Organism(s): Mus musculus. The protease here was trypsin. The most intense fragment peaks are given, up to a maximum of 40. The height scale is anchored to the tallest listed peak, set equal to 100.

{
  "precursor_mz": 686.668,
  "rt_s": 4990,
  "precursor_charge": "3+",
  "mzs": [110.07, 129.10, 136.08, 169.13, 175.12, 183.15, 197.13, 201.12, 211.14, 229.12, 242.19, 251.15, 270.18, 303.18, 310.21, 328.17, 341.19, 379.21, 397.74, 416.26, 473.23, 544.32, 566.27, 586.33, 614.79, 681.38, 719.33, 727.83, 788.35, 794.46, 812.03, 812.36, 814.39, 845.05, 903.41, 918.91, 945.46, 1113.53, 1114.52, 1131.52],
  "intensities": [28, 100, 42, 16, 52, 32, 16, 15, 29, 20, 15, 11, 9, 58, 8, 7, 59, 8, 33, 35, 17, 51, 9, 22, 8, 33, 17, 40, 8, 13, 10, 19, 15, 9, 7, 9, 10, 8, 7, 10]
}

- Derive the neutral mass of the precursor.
  The m/z less the proton mass (1.00728), all multiplied by 3, is 2056.982 Da.

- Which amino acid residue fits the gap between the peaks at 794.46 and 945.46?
  The difference is 151.00, which corresponds to cysteine (C) with trioxidation, residue mass 150.99.

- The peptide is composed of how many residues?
  Number of residues: 17.

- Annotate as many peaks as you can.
  y5²⁺ 341.19
y2 303.18
y1 175.12
y4 544.32
y3 416.26
y6²⁺ 397.74
y5 681.38
immonium H 110.07
internal DL 229.12
y7²⁺ 473.23
b3-H2O²⁺ 169.13
b2 242.19
internal DL-CO 201.12
b7 814.39
y6 794.46
internal LH 251.15
y7 945.46
y9 1131.52
y9²⁺ 566.27
internal LHQ 379.21
b10 1113.53

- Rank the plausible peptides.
  IKLNDDDLGEC[Trioxidation]LHQIQR, fairly high

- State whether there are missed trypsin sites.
  1 missed, following K2.